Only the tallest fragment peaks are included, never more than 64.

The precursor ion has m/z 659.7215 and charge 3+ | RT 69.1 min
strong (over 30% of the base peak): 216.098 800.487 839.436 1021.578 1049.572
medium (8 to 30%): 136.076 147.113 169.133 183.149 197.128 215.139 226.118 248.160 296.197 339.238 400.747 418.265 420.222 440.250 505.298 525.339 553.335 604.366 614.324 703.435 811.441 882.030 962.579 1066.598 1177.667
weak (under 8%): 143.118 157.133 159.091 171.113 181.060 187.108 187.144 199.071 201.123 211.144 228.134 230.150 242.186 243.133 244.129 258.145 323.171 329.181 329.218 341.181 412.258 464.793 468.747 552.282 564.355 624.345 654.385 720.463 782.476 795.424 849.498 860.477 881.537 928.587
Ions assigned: 147.113 y1; 248.160 y2; 418.265 y4; 505.298 y5; 604.366 y6; 703.435 y7; 800.487 y8; 400.747 y8²⁺; 928.587 y9; 464.793 y9²⁺; 881.537 y17²⁺; 216.098 b2; 329.181 b3; 614.324 b5; 839.436 b8; 420.222 b8²⁺; 468.747 b9²⁺; 1049.572 b10; 1177.667 b11; 230.150 y2-H2O; 201.123 y4-NH3²⁺; 782.476 y8-H2O; 199.071 b2-NH3; 811.441 a8; 1021.578 a10; 143.118 internal GI-CO; 169.133 internal PV-CO; 171.113 internal GI; 183.149 internal PL-CO; 187.108 internal VS; 187.144 internal IT-CO; 197.128 internal PV; 211.144 internal PL; 215.139 internal IT; 226.118 internal PGA; 242.186 internal LK; 243.133 internal LE; 244.129 internal VSG; 258.145 internal SGI; 296.197 internal PVV; 323.171 internal PGAP; 339.238 internal PLK; 440.250 internal PVVSG; 553.335 internal PVVSGI
Candidate peptides:
#1 SQLERPGAPLKPVVSGITK (99%)
Calculated mass: 1976.1419 Da | Matched intensity: 84% | Cleavages seen: 13 of 18 | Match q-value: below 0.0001 | Protein match: Titin isoform X1 (ttn.1, A0AC58GHJ4) | Taxon: Danio rerio | Order not fixed by the main ion series: S1-Q2, E4-R5, P6-A8, G16-I17

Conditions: Sample from Danio rerio. Sample details: material: whole larvae; time: 6 days post fertilization. Proteins were cut into peptides with trypsin. These spectra were measured on Q Exactive.